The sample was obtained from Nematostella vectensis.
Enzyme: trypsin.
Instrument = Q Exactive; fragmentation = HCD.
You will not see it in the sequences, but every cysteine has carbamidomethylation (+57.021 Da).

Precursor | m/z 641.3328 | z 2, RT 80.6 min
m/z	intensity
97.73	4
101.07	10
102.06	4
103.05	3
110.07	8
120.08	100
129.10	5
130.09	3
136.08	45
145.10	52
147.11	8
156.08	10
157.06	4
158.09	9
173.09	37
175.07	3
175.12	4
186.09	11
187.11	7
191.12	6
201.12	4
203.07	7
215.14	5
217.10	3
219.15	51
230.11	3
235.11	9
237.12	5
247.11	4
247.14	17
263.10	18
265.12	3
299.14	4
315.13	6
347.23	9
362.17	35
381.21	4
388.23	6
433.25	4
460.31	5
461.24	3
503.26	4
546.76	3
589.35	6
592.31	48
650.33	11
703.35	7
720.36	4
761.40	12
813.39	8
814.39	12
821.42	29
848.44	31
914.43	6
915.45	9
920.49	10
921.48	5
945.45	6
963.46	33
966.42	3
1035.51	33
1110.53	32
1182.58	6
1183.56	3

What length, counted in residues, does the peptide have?
A total of 11 residues.

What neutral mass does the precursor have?
1280.651 Da. Working: subtract the proton mass 1.00728 from the m/z, then multiply by 2.

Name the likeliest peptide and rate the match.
{"VFDVTQPNSFK": "very strong"}

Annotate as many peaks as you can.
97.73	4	?
101.07	10	immonium Q
102.06	4	?
103.05	3	?
110.07	8	?
120.08	100	immonium F
129.10	5	y(1)-H2O
130.09	3	y(1)-NH3
136.08	45	?
145.10	52	?
147.11	8	y(1)
156.08	10	?
157.06	4	?
158.09	9	?
173.09	37	?
175.07	3	?
175.12	4	?
186.09	11	?
187.11	7	?
191.12	6	?
201.12	4	internal-VT
203.07	7	?
215.14	5	?
217.10	3	internal-SF-H2O
219.15	51	a(2)
230.11	3	internal-TQ
235.11	9	internal-SF
237.12	5	?
247.11	4	?
247.14	17	b(2)
263.10	18	internal-FD
265.12	3	?
299.14	4	internal-PNS
315.13	6	?
347.23	9	?
362.17	35	b(3)
381.21	4	y(3)
388.23	6	?
433.25	4	?
460.31	5	?
461.24	3	b(4)
503.26	4	?
546.76	3	?
589.35	6	?
592.31	48	y(5)
650.33	11	?
703.35	7	y(6)-NH3
720.36	4	y(6)
761.40	12	?
813.39	8	?
814.39	12	?
821.42	29	y(7)
848.44	31	?
914.43	6	?
915.45	9	?
920.49	10	y(8)
921.48	5	?
945.45	6	?
963.46	33	?
966.42	3	?
1035.51	33	y(9)
1110.53	32	?
1182.58	6	y(10)
1183.56	3	?

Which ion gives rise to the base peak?
The signal at m/z 120.08 is annotated immonium F: the immonium ion of phenylalanine.